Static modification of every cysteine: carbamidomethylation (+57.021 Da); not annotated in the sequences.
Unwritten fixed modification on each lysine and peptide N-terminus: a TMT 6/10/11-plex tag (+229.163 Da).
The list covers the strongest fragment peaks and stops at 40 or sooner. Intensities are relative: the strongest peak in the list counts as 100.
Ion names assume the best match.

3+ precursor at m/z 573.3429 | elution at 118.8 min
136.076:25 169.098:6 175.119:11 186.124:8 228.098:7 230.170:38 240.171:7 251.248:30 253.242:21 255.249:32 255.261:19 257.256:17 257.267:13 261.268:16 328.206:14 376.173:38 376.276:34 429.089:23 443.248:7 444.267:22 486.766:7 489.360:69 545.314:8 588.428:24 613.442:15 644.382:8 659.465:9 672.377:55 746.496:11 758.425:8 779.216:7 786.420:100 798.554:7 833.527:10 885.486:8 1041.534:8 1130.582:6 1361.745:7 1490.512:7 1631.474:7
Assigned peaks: 376.28 y1; 489.36 y2; 588.43 y3; 659.47 y4; 746.50 y5; 833.53 y6; 444.27 b2; 672.38 b4; 786.42 b5; 885.49 b6; 1130.58 b9; 1041.53 b8-H2O; 545.31 a3; 644.38 a4; 758.43 a5; 230.17 whole tag
Sequence: VDEVNVSSAVLK [99%]
Molecular formula: C70[13C]8H134N16[15N]2O24
Monoisotopic mass: 1717.0027 Da
Precursor mass error: +2.4 ppm
Share of listed intensity explained: 55%
Cleavages seen: 9 of 11
Protein match: NADH dehydrogenase [ubiquinone] 1 alpha subcomplex subunit 8 (A0A3Q2CWZ3)
Order taken from the database: V1-D2, E3-V4

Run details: Organism(s): Cyprinodon variegatus. Protein digestion was performed with trypsin. Measured on LTQ Orbitrap Elite.